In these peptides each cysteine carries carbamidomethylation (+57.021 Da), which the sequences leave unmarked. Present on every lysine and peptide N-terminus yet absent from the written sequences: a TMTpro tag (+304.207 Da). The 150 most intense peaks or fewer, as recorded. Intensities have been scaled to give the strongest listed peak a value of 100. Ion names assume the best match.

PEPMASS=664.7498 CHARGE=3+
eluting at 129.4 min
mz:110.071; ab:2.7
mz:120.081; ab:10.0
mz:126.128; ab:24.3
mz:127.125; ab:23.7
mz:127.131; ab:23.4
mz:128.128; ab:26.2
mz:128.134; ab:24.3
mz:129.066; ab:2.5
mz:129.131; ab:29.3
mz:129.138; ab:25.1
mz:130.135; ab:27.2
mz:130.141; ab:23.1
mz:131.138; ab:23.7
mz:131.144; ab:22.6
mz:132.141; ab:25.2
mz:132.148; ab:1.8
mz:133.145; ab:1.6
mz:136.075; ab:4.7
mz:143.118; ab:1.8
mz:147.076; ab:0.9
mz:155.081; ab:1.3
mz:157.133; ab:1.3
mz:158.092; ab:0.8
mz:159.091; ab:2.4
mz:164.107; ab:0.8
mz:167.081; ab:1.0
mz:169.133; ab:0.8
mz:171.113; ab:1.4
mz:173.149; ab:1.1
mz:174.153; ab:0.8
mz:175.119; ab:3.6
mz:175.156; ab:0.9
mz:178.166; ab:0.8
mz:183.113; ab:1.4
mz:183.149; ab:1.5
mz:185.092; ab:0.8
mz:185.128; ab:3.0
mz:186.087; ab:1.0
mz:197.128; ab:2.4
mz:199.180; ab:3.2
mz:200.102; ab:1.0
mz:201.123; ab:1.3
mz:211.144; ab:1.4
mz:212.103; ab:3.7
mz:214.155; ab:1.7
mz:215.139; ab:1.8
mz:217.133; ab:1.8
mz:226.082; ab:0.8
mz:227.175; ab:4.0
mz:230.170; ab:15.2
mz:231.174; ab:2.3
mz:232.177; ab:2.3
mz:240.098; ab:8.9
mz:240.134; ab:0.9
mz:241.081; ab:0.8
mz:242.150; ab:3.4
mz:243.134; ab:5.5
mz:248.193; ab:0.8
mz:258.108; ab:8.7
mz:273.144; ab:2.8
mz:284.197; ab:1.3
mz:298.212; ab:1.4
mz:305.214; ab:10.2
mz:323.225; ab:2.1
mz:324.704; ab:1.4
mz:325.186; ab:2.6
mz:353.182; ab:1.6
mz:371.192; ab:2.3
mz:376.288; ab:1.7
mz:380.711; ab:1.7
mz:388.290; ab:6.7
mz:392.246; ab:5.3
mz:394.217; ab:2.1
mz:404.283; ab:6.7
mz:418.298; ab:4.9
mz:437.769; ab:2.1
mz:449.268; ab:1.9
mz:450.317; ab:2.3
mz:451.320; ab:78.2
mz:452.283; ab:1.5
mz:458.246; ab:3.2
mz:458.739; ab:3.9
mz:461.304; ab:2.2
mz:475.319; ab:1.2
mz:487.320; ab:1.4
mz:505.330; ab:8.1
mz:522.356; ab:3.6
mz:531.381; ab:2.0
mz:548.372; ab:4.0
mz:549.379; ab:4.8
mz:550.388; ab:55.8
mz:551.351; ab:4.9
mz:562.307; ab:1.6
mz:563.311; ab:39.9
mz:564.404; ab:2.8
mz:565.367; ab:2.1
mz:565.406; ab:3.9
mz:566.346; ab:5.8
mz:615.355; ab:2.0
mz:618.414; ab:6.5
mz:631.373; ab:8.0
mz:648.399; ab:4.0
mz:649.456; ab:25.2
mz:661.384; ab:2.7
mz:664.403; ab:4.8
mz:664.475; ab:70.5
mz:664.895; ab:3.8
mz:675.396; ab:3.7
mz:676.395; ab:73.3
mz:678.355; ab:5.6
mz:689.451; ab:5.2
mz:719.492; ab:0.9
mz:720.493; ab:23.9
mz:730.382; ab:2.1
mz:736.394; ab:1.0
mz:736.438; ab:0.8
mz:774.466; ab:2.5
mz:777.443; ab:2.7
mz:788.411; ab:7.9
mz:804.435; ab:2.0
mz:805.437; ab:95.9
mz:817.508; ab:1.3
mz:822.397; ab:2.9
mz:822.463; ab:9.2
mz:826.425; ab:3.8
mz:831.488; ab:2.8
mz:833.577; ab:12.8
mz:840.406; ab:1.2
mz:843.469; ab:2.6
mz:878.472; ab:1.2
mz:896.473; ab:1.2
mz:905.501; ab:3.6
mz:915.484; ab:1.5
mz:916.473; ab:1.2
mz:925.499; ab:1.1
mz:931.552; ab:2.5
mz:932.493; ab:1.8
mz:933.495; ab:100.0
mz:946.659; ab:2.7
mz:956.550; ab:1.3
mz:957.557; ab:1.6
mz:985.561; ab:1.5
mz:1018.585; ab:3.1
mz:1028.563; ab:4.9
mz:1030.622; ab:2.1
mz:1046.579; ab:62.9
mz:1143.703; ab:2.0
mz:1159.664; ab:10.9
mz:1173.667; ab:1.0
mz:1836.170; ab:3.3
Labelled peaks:
- y1 +K, 451.320
- y2 +V, 550.388
- y3 +V, 649.456
- y4 +A, 720.493
- y5 +L, 833.577
- y6 +L, 946.659
- b1 +S, 392.246
- b2 +G, 449.268
- b3 +N, 563.311
- b4 +L, 676.395
- b5 +E, 805.437
- b6 +Q, 933.495
- b7 +L, 1046.579
- b8 +L, 1159.664
- b5-NH3, 788.411
- b6-H2O, 915.484
- b6-NH3, 916.473
- b7-H2O, 1028.563
- a4, 648.399
- a5, 777.443
- a6, 905.501
- a7, 1018.585
- int(AV-CO), 143.118
- int(LA-CO), 157.133
- int(AV), 171.113
- int(LA), 185.128
- int(LL-CO), 199.180
- int(QL-CO), 214.155
- int(LE-CO), 215.139
- int(LL), 227.175
- int(EQ-H2O), 240.098
- int(QL), 242.150
- int(LE), 243.134
- int(EQ), 258.108
- int(LAV), 284.197
- int(LLA), 298.212
- int(LEQ-H2O), 353.182
- int(LEQ), 371.192
- intact tag, 305.214
- reporter ion, 126.128
- reporter ion, 127.125
- reporter ion, 127.131
- reporter ion, 128.128
- reporter ion, 128.134
- reporter ion, 129.131
- reporter ion, 129.138
- reporter ion, 130.135
- reporter ion, 130.141
- reporter ion, 131.138
- reporter ion, 131.144
- reporter ion, 132.141
- reporter ion, 132.148
- reporter ion, 133.145
Putative IDs: {"SGNLEQLLLAVVK": "very high"}
PTMs: only the fixed ones
Formula: C78[13C]14H160N18[15N]4O25
Explained intensity: 75%
From protein: Annexin A5 (Anxa5, P48036)
Measured neutral mass: 1991.228 Da
Peptide ends: one end was not made by the enzyme
Order not fixed by the main ion series: none

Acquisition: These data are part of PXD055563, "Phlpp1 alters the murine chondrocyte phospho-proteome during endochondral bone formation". The sample derives from Mus musculus. The digestion used trypsin. What were the spectra measured on? Orbitrap Fusion Lumos.